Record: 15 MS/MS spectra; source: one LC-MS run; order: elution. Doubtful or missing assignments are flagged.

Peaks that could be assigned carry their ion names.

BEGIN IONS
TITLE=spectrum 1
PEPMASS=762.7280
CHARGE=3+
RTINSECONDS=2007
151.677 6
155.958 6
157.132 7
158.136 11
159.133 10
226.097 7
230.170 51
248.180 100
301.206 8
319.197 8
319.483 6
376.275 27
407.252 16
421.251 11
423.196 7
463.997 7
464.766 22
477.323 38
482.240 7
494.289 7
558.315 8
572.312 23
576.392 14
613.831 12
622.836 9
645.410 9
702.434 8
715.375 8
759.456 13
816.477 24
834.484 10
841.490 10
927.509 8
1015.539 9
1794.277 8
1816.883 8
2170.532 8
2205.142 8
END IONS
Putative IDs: unknown
Precursor neutral mass: 2285.162 Da

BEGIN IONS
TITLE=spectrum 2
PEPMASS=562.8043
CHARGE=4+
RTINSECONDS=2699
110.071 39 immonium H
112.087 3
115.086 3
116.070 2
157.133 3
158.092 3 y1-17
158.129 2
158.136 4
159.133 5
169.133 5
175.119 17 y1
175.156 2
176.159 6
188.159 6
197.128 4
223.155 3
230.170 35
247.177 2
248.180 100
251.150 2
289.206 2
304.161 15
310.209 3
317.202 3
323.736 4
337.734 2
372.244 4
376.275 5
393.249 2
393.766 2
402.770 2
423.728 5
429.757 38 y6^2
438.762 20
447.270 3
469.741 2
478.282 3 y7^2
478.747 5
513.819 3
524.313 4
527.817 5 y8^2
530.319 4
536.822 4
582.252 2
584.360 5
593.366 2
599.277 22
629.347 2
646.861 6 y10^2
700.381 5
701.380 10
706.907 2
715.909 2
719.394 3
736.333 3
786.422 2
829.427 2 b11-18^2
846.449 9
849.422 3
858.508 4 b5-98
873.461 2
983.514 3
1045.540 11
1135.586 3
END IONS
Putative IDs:
- (tmt)-LVFT(ph)WHTVPERERIR - 0.30
- (tmt)-LVFTWHT(ph)VPERERIR - 0.05
The doubt is over which residue is modified.
Precursor neutral mass: 2247.188 Da

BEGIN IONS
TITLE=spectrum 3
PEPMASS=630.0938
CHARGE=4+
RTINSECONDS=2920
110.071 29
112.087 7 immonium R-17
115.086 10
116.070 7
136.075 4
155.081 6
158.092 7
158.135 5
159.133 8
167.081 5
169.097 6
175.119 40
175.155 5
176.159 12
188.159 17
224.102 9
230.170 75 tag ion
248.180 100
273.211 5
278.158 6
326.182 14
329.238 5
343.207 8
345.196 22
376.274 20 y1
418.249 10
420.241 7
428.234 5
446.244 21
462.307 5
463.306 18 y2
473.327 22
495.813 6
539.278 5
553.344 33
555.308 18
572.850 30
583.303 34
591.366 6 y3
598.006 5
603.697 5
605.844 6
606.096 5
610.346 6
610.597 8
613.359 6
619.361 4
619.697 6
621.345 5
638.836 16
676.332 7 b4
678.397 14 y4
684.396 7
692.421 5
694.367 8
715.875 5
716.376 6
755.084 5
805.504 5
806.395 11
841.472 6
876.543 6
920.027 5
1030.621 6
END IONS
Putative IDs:
- (tmt)-TETDRK(tmt)S(ph)PSVSLSQSK(tmt) - 0.50
- (tmt)-TETDRK(tmt)SPSVS(ph)LSQSK(tmt) - 0.15
- (tmt)-TETDRK(tmt)SPS(ph)VSLSQSK(tmt) - 0.15
The doubt is over which residue is modified.
Precursor neutral mass: 2516.346 Da

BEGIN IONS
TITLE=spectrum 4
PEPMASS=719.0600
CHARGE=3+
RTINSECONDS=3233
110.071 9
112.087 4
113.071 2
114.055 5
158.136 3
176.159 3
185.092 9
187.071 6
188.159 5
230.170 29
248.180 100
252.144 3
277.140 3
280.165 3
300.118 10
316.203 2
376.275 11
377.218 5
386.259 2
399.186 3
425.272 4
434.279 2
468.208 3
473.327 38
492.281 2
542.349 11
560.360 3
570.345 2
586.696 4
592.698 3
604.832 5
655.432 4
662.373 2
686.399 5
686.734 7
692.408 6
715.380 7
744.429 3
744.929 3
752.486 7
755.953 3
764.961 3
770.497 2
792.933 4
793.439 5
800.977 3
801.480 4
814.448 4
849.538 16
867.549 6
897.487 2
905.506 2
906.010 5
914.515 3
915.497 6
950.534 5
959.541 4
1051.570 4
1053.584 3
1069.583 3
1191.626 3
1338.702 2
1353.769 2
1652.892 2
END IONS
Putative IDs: not identified
Precursor neutral mass: 2154.158 Da

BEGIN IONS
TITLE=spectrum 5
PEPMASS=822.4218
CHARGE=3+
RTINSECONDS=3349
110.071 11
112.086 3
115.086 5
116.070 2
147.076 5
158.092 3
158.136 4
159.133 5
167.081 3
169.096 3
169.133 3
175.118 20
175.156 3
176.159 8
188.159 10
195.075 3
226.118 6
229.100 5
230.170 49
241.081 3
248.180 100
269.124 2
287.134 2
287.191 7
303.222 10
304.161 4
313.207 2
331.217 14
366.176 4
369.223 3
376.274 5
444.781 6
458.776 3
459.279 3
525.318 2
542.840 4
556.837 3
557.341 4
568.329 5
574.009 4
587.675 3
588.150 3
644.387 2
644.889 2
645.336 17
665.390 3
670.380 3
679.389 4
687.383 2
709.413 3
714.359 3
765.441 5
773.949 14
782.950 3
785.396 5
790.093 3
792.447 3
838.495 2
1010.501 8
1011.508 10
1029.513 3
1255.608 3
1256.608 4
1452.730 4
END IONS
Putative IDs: unknown
Precursor neutral mass: 2464.244 Da

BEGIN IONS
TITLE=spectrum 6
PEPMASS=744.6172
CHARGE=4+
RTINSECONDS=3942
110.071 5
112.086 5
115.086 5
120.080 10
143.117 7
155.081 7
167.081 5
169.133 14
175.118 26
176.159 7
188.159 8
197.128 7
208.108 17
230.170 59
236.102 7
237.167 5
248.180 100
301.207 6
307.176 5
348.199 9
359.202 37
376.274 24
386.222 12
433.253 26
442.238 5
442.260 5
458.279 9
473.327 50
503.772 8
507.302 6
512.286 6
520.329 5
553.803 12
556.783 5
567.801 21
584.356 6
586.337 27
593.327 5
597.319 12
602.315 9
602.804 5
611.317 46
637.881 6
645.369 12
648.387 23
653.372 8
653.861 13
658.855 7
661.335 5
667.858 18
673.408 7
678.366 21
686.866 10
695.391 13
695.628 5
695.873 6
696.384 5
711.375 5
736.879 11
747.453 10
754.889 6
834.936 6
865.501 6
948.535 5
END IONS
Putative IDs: no peptide assigned
Precursor neutral mass: 2974.440 Da

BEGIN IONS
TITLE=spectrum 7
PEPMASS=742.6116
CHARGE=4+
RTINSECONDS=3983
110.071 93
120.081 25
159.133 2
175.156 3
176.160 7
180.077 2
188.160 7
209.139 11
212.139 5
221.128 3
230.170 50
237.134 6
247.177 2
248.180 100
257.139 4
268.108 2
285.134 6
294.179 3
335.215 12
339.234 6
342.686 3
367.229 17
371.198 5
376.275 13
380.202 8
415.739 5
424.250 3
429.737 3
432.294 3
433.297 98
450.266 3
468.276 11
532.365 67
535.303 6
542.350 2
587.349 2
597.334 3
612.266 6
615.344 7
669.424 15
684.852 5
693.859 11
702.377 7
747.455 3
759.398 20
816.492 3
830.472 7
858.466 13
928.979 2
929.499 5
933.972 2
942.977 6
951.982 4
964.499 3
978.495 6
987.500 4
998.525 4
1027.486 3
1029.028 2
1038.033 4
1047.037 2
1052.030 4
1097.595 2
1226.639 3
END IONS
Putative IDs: unassigned
Precursor neutral mass: 2966.417 Da

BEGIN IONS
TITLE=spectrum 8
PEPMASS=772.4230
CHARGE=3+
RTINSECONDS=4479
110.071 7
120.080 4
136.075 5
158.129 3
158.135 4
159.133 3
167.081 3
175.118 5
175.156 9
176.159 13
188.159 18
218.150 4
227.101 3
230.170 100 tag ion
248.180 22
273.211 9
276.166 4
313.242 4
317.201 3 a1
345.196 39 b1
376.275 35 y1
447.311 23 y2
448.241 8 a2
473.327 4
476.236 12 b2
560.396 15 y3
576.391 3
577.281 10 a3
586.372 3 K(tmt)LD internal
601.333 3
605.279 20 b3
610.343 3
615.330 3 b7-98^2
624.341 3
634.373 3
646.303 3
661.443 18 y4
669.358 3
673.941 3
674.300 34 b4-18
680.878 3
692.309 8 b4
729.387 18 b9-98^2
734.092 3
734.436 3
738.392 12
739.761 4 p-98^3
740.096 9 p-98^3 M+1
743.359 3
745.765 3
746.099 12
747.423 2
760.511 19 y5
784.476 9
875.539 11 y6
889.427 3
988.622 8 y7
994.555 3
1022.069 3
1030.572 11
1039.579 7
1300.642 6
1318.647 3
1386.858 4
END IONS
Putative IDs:
- (tmt)-DMESPT(ph)K(tmt)LDVTLAK(tmt) - 0.70
- (tmt)-DMES(ph)PTK(tmt)LDVTLAK(tmt) - 0.30
The doubt is over which residue is modified.
Protein's organism: Homo sapiens
Precursor neutral mass: 2314.247 Da

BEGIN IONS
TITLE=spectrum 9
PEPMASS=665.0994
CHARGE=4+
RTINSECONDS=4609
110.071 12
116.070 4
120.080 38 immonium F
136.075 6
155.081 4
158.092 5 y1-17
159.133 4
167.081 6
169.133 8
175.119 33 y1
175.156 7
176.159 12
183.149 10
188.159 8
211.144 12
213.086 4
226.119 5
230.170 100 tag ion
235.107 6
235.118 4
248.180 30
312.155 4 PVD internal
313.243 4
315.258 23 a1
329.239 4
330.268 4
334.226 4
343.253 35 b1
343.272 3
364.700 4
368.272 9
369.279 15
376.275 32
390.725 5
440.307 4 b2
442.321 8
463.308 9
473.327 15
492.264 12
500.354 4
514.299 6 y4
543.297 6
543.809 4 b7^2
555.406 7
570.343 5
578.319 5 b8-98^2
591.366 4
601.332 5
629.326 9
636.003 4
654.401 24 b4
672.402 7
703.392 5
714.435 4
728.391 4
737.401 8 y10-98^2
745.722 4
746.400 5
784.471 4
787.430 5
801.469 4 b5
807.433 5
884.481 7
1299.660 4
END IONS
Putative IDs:
- (tmt)-LPVDFERS(ph)FQEEK(tmt)PLER - 0.95
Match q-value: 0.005
Protein's organism: Homo sapiens
Precursor neutral mass: 2656.368 Da
Order taken from the database: V3-D4, E6-R7, S8-K13, P14-E16

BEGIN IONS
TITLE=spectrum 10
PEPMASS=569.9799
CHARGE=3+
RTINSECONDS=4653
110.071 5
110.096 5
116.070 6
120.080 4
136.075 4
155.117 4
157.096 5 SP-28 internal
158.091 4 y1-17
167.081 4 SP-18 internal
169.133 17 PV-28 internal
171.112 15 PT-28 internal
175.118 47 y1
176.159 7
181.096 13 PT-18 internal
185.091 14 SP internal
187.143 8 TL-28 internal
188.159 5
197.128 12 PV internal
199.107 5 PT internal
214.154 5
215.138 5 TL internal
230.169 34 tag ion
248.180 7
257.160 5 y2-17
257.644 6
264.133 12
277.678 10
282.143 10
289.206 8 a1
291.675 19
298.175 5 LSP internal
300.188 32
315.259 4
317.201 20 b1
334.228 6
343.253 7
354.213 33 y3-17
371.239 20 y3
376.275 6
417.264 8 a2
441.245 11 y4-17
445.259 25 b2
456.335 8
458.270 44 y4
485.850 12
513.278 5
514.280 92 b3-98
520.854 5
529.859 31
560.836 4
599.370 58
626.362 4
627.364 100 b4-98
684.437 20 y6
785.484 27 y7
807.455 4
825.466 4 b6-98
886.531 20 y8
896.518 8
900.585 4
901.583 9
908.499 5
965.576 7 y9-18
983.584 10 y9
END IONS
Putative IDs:
- (tmt)-SQS(ph)LPTTLLSPVR - 0.99
Protein's organism: Homo sapiens
Precursor neutral mass: 1706.918 Da
Order taken from the database: S3-L4, P11-V12

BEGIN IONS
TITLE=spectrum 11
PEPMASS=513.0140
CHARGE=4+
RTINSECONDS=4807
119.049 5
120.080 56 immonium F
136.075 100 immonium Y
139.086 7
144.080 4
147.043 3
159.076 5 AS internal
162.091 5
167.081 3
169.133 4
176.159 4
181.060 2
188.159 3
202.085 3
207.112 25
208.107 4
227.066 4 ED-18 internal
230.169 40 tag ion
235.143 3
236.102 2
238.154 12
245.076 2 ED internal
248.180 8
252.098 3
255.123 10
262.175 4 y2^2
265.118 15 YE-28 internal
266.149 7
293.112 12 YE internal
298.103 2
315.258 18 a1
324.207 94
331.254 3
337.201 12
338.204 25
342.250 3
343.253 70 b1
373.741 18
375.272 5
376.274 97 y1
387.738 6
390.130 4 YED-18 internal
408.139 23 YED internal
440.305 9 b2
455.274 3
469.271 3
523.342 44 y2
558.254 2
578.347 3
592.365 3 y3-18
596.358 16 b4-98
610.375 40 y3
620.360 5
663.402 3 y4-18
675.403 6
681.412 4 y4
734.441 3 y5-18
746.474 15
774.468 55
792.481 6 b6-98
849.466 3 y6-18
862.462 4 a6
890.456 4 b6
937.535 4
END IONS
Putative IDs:
- (tmt)-LPSS(ph)PVYEDAASFK(tmt) - 0.75
- (tmt)-LPS(ph)SPVYEDAASFK(tmt) - 0.20
The doubt is over which residue is modified.
Protein's organism: Homo sapiens
Precursor neutral mass: 2048.027 Da

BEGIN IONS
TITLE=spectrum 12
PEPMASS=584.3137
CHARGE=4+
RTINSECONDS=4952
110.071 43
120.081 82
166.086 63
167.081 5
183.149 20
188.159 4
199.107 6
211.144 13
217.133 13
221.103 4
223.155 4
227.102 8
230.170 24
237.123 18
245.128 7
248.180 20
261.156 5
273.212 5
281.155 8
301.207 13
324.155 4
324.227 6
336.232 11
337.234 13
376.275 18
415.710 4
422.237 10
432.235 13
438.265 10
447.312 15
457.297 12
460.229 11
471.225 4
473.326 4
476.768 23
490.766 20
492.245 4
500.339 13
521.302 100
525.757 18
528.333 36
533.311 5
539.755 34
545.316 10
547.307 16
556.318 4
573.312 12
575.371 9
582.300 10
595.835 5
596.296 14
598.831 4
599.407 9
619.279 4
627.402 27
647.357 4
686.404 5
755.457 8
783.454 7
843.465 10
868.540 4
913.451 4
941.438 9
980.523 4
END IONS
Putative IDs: no peptide assigned
Precursor neutral mass: 2333.226 Da

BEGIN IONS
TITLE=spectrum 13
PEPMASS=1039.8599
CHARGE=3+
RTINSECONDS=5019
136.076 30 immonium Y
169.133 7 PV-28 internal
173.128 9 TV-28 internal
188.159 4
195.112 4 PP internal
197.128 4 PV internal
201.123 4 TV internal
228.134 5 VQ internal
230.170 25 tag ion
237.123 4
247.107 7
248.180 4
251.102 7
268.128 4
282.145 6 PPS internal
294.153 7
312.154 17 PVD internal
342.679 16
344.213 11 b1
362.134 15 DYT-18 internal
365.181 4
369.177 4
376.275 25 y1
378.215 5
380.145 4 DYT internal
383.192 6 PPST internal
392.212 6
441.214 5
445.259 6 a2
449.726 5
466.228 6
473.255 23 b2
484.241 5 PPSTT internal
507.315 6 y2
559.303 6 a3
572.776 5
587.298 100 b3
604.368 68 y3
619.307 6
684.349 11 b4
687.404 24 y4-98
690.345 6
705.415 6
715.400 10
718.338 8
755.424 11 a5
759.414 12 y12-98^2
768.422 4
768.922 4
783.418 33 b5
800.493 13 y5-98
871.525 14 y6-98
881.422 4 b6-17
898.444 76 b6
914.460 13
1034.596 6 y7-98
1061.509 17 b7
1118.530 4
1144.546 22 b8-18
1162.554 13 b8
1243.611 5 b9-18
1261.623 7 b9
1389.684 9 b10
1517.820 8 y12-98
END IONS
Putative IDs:
- (tmt)-NENPVDYTVQIPPSTTYAIT(ph)PMK(tmt) - 0.99
Protein's organism: Homo sapiens
Precursor neutral mass: 3116.558 Da
Order taken from the database: I11-T20

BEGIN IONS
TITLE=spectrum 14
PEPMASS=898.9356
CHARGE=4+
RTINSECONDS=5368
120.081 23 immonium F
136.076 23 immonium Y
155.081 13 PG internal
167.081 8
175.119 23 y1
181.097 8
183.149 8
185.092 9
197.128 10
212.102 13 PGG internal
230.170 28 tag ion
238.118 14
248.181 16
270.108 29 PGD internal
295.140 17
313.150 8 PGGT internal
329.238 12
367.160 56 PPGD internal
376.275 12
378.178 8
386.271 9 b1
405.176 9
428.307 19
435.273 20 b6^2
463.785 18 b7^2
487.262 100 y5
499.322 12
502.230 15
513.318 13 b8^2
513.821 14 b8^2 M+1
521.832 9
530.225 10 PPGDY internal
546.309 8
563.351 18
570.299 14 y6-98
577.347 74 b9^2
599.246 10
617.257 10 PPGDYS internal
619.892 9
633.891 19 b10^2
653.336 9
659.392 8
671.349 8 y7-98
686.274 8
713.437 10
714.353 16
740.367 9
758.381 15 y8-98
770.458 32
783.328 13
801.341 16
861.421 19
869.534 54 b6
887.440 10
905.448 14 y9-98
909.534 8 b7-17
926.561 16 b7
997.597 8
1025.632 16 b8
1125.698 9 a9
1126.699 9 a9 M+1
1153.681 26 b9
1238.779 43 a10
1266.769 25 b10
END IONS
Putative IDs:
- (tmt)-RVVLGDGVQLPPGDYSTT(ph)PGGTLFSTT(ph)PGGTR - 0.35
- (tmt)-RVVLGDGVQLPPGDYS(ph)TTPGGTLFSTT(ph)PGGTR - 0.15
- (tmt)-RVVLGDGVQLPPGDY(ph)STTPGGTLFSTT(ph)PGGTR - 0.15
- (tmt)-RVVLGDGVQLPPGDYSTTPGGT(ph)LFSTT(ph)PGGTR - 0.10
The doubt is over which residue is modified.
Precursor neutral mass: 3591.713 Da

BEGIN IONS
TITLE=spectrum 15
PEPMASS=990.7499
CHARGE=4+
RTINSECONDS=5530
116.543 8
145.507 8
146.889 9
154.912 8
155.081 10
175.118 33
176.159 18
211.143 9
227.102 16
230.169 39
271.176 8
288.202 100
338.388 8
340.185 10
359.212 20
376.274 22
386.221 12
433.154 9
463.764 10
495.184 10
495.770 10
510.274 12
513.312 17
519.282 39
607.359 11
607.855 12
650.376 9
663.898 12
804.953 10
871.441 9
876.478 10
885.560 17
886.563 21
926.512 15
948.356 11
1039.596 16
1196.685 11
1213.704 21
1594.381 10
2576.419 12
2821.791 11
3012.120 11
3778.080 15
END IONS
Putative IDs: no confident match
Precursor neutral mass: 3958.970 Da

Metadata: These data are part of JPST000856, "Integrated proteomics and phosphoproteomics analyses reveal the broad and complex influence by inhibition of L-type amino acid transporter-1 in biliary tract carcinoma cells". The sample is from Homo sapiens. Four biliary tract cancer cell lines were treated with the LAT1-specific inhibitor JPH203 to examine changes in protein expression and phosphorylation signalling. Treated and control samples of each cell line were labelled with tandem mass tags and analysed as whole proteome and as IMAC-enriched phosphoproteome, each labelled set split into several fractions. The digest was prepared with trypsin. These spectra were measured on Q Exactive.